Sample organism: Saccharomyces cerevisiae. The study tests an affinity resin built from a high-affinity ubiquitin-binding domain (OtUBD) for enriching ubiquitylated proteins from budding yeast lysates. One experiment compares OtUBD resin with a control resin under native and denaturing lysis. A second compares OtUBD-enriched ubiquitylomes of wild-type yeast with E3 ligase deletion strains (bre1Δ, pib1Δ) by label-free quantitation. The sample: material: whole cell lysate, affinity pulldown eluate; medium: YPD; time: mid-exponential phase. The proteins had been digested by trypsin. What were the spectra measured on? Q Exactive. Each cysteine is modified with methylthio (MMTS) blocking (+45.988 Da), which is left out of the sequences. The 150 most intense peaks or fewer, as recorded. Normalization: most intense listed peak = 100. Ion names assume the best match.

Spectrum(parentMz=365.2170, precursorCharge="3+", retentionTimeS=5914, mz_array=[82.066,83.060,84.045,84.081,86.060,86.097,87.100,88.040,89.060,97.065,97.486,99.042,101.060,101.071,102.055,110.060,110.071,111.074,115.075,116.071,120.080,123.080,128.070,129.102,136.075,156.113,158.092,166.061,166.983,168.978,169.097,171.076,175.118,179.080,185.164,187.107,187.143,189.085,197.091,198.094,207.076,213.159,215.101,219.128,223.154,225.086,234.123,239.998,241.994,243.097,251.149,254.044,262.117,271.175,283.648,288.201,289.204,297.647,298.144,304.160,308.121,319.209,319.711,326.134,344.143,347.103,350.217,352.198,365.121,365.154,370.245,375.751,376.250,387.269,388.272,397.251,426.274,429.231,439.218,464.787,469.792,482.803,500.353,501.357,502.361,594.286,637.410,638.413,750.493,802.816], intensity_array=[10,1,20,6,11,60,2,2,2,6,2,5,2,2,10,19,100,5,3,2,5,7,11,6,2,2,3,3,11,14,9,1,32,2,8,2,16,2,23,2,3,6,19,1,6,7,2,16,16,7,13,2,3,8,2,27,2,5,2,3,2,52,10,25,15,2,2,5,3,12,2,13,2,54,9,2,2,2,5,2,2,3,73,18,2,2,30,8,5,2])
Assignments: 175.118 is y1 +R | 288.201 is y2 +L | 387.269 is y3 +V | 500.353 is y4 +L | 251.149 is b2 +LH | 594.286 is b5 +EVD | 297.647 is b5²⁺ | 158.092 is y1-NH3 | 271.175 is y2-NH3 | 370.245 is y3-NH3 | 223.154 is a2 | 352.198 is a3 | 185.164 is int LV-CO | 187.107 is int VD-CO | 213.159 is int LV | 215.101 is int VD | 326.134 is int EVD-H2O | 344.143 is int EVD | 84.045 is E-H2O immonium | 86.097 is L/I immonium | 88.040 is D immonium | 102.055 is E immonium | 110.071 is H immonium | 87.100 is L/I immonium iso1 | 111.074 is H immonium iso1 | 289.204 is y2 iso1 | 388.272 is y3 iso1 | 501.357 is y4 iso1 | 502.361 is y4 iso2
Plausible peptides:
* LHEVDLVLR - secure, 99%
Mods: none
Calculated monoisotopic mass: 1092.6291 Da
Precursor mass error: +0.0 ppm
Intensity explained: 57%
Bond coverage: 5 of 8
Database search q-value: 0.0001
Source protein: DNA-directed RNA polymerase, mitochondrial (RPO41, P13433)
Protein positions: 1212-1220
Organism: Saccharomyces cerevisiae